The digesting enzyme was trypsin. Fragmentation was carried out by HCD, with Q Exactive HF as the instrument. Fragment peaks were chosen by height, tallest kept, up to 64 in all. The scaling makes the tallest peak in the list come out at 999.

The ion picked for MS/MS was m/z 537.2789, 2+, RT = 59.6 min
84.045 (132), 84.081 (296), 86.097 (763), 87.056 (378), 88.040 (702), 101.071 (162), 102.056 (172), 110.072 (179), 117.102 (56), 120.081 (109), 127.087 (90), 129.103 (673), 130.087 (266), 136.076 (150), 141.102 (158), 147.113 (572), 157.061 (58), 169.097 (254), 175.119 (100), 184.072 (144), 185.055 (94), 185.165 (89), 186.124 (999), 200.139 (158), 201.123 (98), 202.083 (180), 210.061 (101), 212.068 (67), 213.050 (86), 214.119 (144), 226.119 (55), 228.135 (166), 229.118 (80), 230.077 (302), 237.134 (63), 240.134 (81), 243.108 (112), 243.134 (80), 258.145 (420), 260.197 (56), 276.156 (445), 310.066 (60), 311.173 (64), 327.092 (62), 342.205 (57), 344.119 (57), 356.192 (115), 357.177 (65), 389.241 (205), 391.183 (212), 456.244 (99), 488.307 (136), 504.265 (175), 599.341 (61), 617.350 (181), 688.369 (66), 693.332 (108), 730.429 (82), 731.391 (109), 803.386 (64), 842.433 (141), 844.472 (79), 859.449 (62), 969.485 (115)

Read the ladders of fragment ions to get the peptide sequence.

The precursor at m/z 537.2789, charge 2+, has a neutral mass of 1072.543 Da.

y series | from C-terminus | start H2O + H+ (19.018):
y1 147.113: +128.095 = K
y2 276.156: +129.043 = E
y3 389.241: +113.085 = L/I
y4 488.307: +99.066 = V
y5 617.350: +129.043 = E
y6 730.429: +113.079 = L/I
y7 844.472: +114.043 = N
MH+ - last y ion: 229.08 = a gap that may be D + N (this step gives no order)

b series read N-terminus first; origin at a proton (1.007):
b2 230.077: +229.070 = a gap that may be D + N (this step gives no order)
b3 344.119: +114.042 = N

These singly charged ions give only part of the sequence: (229.070 Da)NLEVLEK. Leu and Ile weigh the same, so both are written L.

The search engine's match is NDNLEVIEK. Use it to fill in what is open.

ND accounts for the 229.070 gap (calc. 229.070).
Total: 1072.540 Da calculated, 1072.543 Da from the precursor.

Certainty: 0.99
Peak labels: {"imm E-18": 84.05, "imm K-17": 84.08, "imm L/I": 86.10, "a1": 87.06, "imm D": 88.04, "imm E": 102.06, "y1-18": 129.10, "y1-17": 130.09, "y1": 147.11, "a2": 202.08, "b2-18": 212.07, "b2-17": 213.05, "b2": 230.08, "y2-18": 258.15, "y2": 276.16, "b3-17": 327.09, "internal LEV": 342.21, "b3": 344.12, "internal NLE": 357.18, "y3": 389.24, "internal NLEV": 456.24, "y4": 488.31, "y5-18": 599.34, "y5": 617.35, "y6": 730.43, "y7": 844.47}
Likely interfering peptide: NVQNIIDEK/2 at m/z 536.79, with b2 214.12, y3 391.18, y4 504.27, y6 731.39, y7 859.45